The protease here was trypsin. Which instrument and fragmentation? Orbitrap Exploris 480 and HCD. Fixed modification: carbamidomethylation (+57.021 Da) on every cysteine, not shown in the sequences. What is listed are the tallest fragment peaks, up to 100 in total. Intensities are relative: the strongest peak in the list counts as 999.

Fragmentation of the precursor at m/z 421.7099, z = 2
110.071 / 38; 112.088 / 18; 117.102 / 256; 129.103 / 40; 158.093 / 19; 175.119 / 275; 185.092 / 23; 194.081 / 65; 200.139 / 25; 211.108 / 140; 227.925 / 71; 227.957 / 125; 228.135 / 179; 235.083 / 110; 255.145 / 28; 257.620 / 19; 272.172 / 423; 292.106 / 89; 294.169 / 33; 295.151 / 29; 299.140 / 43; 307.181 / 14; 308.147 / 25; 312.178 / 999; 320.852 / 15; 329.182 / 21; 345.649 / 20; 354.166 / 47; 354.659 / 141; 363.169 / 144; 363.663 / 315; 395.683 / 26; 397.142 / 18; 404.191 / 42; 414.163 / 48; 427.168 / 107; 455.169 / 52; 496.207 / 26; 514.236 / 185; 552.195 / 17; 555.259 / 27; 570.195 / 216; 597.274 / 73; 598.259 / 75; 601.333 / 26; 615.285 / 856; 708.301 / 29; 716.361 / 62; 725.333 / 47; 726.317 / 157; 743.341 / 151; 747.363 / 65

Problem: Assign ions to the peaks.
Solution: immonium H at 110.071, immonium R-NH3 at 112.088, y1-NH3+ at 158.093, y1+ at 175.119, a2+ at 200.139, b2-NH3+ at 211.108, b2+ at 228.135, y4++ at 257.620, y2-H2O+ at 294.169, y2-NH3+ at 295.151, y5-H2O++ at 299.140, y5++ at 308.147, y2+ at 312.178, b3+ at 329.182, y6-H2O++ at 363.169, y6-NH3++ at 363.663, y4+ at 514.236, y5-H2O+ at 597.274, y5-NH3+ at 598.259, y5+ at 615.285, y6-H2O+ at 725.333, y6-NH3+ at 726.317, y6+ at 743.341

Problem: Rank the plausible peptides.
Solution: VQTSDHR (secure)

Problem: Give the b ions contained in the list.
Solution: b2 and b3.